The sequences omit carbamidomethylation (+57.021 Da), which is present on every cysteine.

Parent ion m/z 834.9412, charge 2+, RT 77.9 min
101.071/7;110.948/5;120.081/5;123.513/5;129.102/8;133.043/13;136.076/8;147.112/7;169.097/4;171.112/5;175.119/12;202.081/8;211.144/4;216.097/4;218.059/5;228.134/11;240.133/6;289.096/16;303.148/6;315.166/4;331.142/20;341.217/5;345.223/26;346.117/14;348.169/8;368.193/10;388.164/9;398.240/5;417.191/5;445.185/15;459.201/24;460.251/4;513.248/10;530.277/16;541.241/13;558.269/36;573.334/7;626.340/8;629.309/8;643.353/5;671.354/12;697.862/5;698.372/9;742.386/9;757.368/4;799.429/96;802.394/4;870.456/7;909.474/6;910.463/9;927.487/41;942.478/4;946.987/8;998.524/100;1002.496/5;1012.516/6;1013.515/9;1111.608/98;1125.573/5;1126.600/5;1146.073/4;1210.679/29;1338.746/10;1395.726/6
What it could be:
1. LGCQVIAQPELDGLR	99%
Mods: only the fixed ones
Molecular formula: C71H121N21O23S
Theoretical neutral mass: 1667.8665 Da
Error: +0.8 ppm
Intensity explained: 77%
Bond coverage: 11 of 14
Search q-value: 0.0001
Precursor neutral mass: 1667.868 Da
Residues whose order the peaks leave open: L1-G2, P9-E10, G13-L14
Labelled peaks: 101.071 [imm. Q] | 133.043 [imm. C(cam)] | 171.112 [b(2)] | 175.119 [y(1)] | 218.059 [internal-GC] | 228.134 [internal-QV] | 289.096 [internal-CQ] | 303.148 [a(3)] | 331.142 [b(3)] | 341.217 [internal-QVI] | 345.223 [y(3)] | 346.117 [internal-GCQ] | 388.164 [internal-CQV] | 445.185 [internal-GCQV] | 459.201 [b(4)] | 460.251 [y(4)] | 530.277 [a(5)] | 541.241 [b(5)-NH3] | 558.269 [b(5)] | 573.334 [y(5)] | 671.354 [b(6)] | 742.386 [b(7)] | 799.429 [y(7)] | 870.456 [b(8)] | 909.474 [y(8)-H2O] | 910.463 [y(8)-NH3] | 927.487 [y(8)] | 998.524 [y(9)] | 1111.608 [y(10)] | 1210.679 [y(11)] | 1338.746 [y(12)]

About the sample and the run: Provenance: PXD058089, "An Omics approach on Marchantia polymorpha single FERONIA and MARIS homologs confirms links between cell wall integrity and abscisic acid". The sample was sourced from Marchantia polymorpha. Experimental condition: run type: fraction series; material: thallus with rhizoids; pooled conditions: Tak-1, Tak-2, Mpfer-1, Mpmri-1; extract: strong cation exchange fractionation; fraction: SCX fraction 5. The proteins underwent trypsin digestion. Instrument: Q Exactive Plus; fragmentation: HCD.